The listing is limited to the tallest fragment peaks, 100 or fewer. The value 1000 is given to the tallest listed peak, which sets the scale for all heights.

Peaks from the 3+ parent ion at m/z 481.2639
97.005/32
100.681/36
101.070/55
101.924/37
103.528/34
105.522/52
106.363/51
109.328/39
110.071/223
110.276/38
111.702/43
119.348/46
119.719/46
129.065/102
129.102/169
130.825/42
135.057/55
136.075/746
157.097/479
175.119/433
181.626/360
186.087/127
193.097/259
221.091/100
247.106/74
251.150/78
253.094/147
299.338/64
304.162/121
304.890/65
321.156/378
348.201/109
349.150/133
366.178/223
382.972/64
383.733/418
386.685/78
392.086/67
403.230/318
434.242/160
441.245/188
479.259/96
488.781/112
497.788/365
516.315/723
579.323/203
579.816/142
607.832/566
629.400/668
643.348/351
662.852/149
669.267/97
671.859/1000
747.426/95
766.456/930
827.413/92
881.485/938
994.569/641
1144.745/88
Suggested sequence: VGAGYLDHLIVER
P(correct): 99%
Chemical formula: C65H104N18O19; Precursor error: -1.8 ppm; Share of listed intensity explained: 82%; Backbone bonds with an ion: 12 of 12; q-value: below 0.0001; Order taken from the database: none
Fragment ions:
ion	m/z
y1	175.12
y2	304.16
y3	403.23
y4	516.32
y5	629.40
y6	766.46
y6++	383.73
y7	881.49
y7++	441.25
y8	994.57
y8++	497.79
y9++	579.32
y10++	607.83
y11++	643.35
y12++	671.86
b2	157.10
y8-H2O++	488.78
y12-H2O++	662.85
a2	129.10
internal GA-CO	101.07
internal GA	129.07
internal GAG	186.09
internal GY-CO	193.10
internal GY	221.09
internal HL	251.15
internal DH	253.09
internal GAGY	349.15
internal LDH	366.18
internal LDHL	479.26
immonium H	110.07
immonium Y	136.08

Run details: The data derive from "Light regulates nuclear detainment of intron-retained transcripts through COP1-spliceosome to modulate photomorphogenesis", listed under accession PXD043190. The sample was obtained from Arabidopsis thaliana. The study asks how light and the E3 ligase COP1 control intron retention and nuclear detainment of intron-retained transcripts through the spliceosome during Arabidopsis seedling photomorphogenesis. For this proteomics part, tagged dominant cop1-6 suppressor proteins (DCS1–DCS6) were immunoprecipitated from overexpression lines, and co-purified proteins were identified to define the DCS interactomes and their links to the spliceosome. Conditions of this sample: genotype: DCS2 overexpression (YFP tag); treatment: immunoprecipitation bait DCS2 (YFP tag). The protease used was trypsin. Precursors were fragmented using HCD; instrument: Orbitrap Fusion.